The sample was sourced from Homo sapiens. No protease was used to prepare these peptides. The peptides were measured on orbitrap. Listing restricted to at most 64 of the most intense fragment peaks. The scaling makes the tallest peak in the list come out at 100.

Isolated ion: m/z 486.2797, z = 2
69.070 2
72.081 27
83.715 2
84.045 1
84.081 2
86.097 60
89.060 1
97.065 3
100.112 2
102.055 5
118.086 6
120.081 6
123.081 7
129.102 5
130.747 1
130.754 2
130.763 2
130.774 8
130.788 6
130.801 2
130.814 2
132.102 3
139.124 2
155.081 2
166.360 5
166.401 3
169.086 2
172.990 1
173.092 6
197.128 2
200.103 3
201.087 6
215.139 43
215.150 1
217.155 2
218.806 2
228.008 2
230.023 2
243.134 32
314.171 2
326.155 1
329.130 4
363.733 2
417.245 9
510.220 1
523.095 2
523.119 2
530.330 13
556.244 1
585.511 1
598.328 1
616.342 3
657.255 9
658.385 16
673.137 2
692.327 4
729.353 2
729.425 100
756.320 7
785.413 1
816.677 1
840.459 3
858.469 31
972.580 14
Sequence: IEAQIREI
Match probability: 99%
Mods: none; Molecular formula: C42H74N12O14; Precursor error: +0.1 ppm; Matched intensity: 66%; Bonds covered: 6 of 7; Protein match: Splicing factor 3B subunit 1 (SF3B1, O75533); Position in protein: 11-18; Observed mass: 970.545 Da; Order not fixed by the main ion series: R6-E7
Ions assigned:
69.070 2 unknown
72.081 27 unknown
83.715 2 unknown
84.045 1 imm(E-H2O)
84.081 2 unknown
86.097 60 imm(L/I)
89.060 1 unknown
97.065 3 unknown
100.112 2 unknown
102.055 5 imm(E)
118.086 6 unknown
120.081 6 unknown
123.081 7 unknown
129.102 5 unknown
130.747 1 unknown
130.754 2 unknown
130.763 2 unknown
130.774 8 unknown
130.788 6 unknown
130.801 2 unknown
130.814 2 unknown
132.102 3 y(1)
139.124 2 unknown
155.081 2 unknown
166.360 5 unknown
166.401 3 unknown
169.086 2 unknown
172.990 1 unknown
173.092 6 EA-CO internal
197.128 2 unknown
200.103 3 AQ internal
201.087 6 EA internal
215.139 43 a(2)
215.150 1 unknown
217.155 2 unknown
218.806 2 unknown
228.008 2 unknown
230.023 2 unknown
243.134 32 b(2)
314.171 2 b(3)
326.155 1 unknown
329.130 4 unknown
363.733 2 unknown
417.245 9 y(3)
510.220 1 unknown
523.095 2 unknown
523.119 2 unknown
530.330 13 y(4)
556.244 1 unknown
585.511 1 unknown
598.328 1 unknown
616.342 3 unknown
657.255 9 unknown
658.385 16 y(5)
673.137 2 unknown
692.327 4 unknown
729.353 2 unknown
729.425 100 y(6)
756.320 7 unknown
785.413 1 unknown
816.677 1 unknown
840.459 3 b(7)
858.469 31 y(7)
972.580 14 unknown